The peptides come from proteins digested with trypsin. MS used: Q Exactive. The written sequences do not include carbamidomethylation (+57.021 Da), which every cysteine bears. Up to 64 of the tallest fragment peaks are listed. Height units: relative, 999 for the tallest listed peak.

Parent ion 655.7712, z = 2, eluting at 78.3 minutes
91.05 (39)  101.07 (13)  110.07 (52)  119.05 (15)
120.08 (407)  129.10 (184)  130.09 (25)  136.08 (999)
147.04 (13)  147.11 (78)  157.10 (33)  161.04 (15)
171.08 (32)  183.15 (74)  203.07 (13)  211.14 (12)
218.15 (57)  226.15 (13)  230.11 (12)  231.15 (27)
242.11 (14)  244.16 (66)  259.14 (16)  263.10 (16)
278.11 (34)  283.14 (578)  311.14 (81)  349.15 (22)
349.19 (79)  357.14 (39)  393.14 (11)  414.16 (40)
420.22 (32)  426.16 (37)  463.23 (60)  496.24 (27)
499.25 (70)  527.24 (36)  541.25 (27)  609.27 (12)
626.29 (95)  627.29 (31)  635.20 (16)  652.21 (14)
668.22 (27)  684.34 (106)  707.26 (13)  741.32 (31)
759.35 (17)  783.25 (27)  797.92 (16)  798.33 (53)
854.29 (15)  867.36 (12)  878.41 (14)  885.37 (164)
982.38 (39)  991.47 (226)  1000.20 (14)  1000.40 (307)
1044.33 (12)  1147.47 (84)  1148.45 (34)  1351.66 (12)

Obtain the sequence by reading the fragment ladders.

The uncharged mass of the precursor at m/z 655.7712 (2+) is 1309.528 Da.

The y-ion series, read from the C-terminus, with a start of 19.018 (water plus a proton):
y1 147.11: +128.09 = K
y2 218.15: +71.04 = A
y3 349.19: +131.04 = M
y4 463.23: +114.04 = N
y5 626.29: +163.06 = Y
y6 741.32: +115.03 = D
y8 885.37: +144.05 = a gap (could be G + S, in either order)
y9 1000.40: +115.03 = D
y10 1147.47: +147.07 = F
Subtract the last y ion from the whole peptide (MH+): 163.07 = Y

The b series goes from the N-terminus, and its starting value is a proton (1.007):
b2 311.14: +310.13 = a gap (could be F + Y, in either order)
b3 426.16: +115.02 = D

Combined: YFD[144.05 Da]DYNMAK. These steps give only the mass of each gap.

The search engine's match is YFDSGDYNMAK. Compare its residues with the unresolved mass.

The gap of 144.05 is SG, calculated 144.053.
The peptide's calculated mass is 1309.529 Da.

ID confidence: 0.99
Peaks accounted for: 120.08 imm(F), 129.10 y1-H2O, 130.09 y1-NH3, 136.08 imm(Y), 147.11 y1, 203.07 internal DS, 218.15 y2, 263.10 internal FD, 278.11 internal YN, 283.14 a2, 311.14 b2, 349.19 y3, 393.14 internal DYN, 426.16 b3, 463.23 y4, 609.27 y5-NH3, 626.29 y5, 741.32 y6, 867.36 y8-H2O, 885.37 y8, 982.38 y9-H2O, 1000.40 y9, 1147.47 y10